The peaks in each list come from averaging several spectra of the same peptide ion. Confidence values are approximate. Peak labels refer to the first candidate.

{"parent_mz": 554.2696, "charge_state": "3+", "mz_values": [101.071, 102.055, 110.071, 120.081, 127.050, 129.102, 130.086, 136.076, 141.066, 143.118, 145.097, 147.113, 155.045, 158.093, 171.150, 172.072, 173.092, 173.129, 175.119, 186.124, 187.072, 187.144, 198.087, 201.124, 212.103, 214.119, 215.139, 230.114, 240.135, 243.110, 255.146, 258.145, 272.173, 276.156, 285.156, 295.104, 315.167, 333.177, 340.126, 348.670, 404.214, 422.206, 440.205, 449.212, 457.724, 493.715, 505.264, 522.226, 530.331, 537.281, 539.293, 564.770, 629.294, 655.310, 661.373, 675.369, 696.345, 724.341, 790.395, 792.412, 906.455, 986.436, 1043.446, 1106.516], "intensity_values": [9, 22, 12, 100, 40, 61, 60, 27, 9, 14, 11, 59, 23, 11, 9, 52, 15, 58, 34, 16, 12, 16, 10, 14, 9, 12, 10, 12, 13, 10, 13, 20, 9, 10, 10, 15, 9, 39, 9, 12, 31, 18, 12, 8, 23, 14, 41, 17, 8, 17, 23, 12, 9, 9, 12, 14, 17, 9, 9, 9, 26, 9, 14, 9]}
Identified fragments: 147.113 (y1), 276.156 (y2), 333.177 (y3), 404.214 (y4), 505.264 (y5), 675.369 (y7), 1106.516 (y10), 172.072 (b2), 243.110 (b3), 986.436 (b9), 129.102 (y1-H2O), 130.086 (y1-NH3), 258.145 (y2-H2O), 315.167 (y3-H2O), 155.045 (b2-NH3), 340.126 (b4-NH3), 537.281 (b6-H2O), 145.097 (internal TA-CO), 173.092 (internal TA), 186.124 (internal NV-CO), 187.072 (internal GE), 187.144 (internal IT-CO), 212.103 (internal TAG-H2O), 214.119 (internal NV), 215.139 (internal IT), 230.114 (internal TAG), 285.156 (internal ANV), 102.055 (imm(E)), 120.081 (imm(F))
Match: GNANVVFFDGITAGEK + a sodium ion in place of a proton (+21.982 Da) (site open)
ID confidence: 99%
Next best: none

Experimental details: The sample originates from Escherichia coli. Precursor fragmentation: HCD.